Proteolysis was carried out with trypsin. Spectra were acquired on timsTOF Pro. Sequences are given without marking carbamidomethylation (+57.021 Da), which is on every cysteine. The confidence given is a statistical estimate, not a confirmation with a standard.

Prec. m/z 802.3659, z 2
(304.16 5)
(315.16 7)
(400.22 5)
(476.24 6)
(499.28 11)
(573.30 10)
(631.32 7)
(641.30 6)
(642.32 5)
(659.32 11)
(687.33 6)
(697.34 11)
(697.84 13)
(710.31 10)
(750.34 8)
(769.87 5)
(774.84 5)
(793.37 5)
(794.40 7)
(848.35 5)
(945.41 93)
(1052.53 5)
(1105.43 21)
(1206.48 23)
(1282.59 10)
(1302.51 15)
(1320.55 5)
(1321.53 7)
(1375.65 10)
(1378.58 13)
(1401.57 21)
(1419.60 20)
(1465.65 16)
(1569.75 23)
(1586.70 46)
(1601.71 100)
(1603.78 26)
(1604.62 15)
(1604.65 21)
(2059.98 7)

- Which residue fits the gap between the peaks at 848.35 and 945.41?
  Subtraction gives 97.06, which matches the residue mass of proline (P) (97.05).

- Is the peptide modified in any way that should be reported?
  None.

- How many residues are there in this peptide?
  Its length is 14 residues.

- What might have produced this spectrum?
  1) AIVNTCPDCPTAER, probability 99%

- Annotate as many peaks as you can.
  304.16 is y2, 476.24 is y4, 573.30 is y5, 848.35 is y7, 945.41 is y8, 1105.43 is y9, 1206.48 is y10, 1320.55 is y11, 1419.60 is y12, 710.31 is y12++, 499.28 is b5, 659.32 is b6, 1302.51 is y11-H2O, 1401.57 is y12-H2O, 641.30 is b6-H2O, 631.32 is a6

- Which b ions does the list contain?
  b5 and b6.